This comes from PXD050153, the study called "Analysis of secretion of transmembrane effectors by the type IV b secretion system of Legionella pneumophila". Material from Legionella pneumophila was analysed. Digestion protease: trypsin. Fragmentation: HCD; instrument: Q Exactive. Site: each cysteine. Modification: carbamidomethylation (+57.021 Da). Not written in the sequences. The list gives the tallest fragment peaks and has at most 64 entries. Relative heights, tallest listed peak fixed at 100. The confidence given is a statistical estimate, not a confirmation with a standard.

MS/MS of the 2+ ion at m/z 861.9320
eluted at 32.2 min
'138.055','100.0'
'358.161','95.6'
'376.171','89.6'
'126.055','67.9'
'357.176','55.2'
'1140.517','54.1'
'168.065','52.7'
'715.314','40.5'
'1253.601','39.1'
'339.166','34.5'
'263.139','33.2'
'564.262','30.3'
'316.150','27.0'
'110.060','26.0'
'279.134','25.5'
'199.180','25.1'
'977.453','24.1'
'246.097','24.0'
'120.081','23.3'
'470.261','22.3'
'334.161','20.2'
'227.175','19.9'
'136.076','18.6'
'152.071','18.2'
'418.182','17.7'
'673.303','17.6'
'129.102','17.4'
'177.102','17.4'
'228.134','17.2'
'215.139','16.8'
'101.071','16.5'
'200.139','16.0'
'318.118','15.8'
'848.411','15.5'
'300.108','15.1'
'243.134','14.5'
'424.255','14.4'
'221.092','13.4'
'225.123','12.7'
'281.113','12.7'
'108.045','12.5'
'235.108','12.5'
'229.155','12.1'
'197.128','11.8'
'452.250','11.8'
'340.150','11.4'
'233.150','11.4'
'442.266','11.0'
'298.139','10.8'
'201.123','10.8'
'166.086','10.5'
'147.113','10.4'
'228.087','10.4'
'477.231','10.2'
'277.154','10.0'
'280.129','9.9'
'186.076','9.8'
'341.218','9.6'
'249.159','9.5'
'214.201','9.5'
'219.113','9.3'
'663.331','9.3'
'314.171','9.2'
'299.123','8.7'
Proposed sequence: ELNILYENAVSSQDK
Assignment confidence: 99%
Also possible: n/a
Formula: C74H119N19O28 | Calculated mass: 1721.8472 Da | Precursor mass error: +1.3 ppm | Intensity explained: 30% | Bonds covered: 10 of 14 | Observed mass: 1721.849 Da | Order not fixed by the main ion series: E1-L2, N8-A9, S12-D14
Ions assigned: 101.071: imm. Q, 129.102: y_1-H2O+, 136.076: imm. Y, 147.113: y_1+, 215.139: a_2+, 225.123: b_2-H2O+, 243.134: b_2+, 339.166: b_3-H2O+, 340.150: b_3-NH3+, 341.218: internal LNI, 357.176: b_3+, 442.266: a_4+, 452.250: b_4-H2O+, 470.261: b_4+, 477.231: y_4+, 564.262: y_5+, 663.331: y_6+, 848.411: y_8+, 977.453: y_9+, 1140.517: y_10+, 1253.601: y_11+